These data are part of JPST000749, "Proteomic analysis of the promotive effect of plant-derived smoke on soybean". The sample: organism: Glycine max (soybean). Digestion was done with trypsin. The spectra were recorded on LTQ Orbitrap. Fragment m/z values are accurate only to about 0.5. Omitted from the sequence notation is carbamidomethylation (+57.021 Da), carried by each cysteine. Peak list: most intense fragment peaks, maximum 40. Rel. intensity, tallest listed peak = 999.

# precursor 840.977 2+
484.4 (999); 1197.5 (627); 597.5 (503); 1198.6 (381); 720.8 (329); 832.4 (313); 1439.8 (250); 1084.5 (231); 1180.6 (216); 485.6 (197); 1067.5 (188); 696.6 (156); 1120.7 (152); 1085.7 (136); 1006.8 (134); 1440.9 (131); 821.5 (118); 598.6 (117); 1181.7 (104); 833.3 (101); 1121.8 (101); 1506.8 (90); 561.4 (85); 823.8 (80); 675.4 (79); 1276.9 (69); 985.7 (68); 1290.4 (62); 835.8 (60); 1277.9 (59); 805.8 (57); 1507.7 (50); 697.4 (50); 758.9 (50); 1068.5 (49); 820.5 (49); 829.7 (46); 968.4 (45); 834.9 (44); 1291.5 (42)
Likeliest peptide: LQYGVNYFVLPVIR, high
Chemical formula: C82H125N19O19; Calculated monoisotopic mass: 1679.9399 Da; Share of listed intensity explained: 89%; Bonds covered: 7 of 13; Precursor neutral mass: 1679.939 Da; Order not fixed by the main ion series: L1-Q2, Y3-V5, Y7-F8, P11-I13
Assignments:
484.4 (999) = y4+; 1197.5 (627) = b10+; 597.5 (503) = y5+; 1198.6 (381) = b10+ isotope; 720.8 (329) = y12++; 832.4 (313) = precursor-H2O++; 1439.8 (250) = y12+; 1084.5 (231) = b9+; 1180.6 (216) = b10-NH3+; 485.6 (197) = y4+ isotope; 1067.5 (188) = b9-NH3+; 696.6 (156) = y6+; 1120.7 (152) = y9+; 1085.7 (136) = b9+ isotope; 1006.8 (134) = y8+; 1440.9 (131) = y12+ isotope; 821.5 (118) = b7-NH3+; 598.6 (117) = y5+ isotope; 1181.7 (104) = b10-NH3+ isotope; 833.3 (101) = unknown; 1121.8 (101) = y9+ isotope; 1506.8 (90) = b13+; 561.4 (85) = b5+; 823.8 (80) = unknown; 675.4 (79) = b6+; 1276.9 (69) = unknown; 985.7 (68) = b8+; 1290.4 (62) = unknown; 835.8 (60) = unknown; 1277.9 (59) = unknown; 805.8 (57) = unknown; 1507.7 (50) = b13+ isotope; 697.4 (50) = unknown; 758.9 (50) = unknown; 1068.5 (49) = b9-NH3+ isotope; 820.5 (49) = b7-H2O+; 829.7 (46) = unknown; 968.4 (45) = b8-NH3+; 834.9 (44) = unknown; 1291.5 (42) = unknown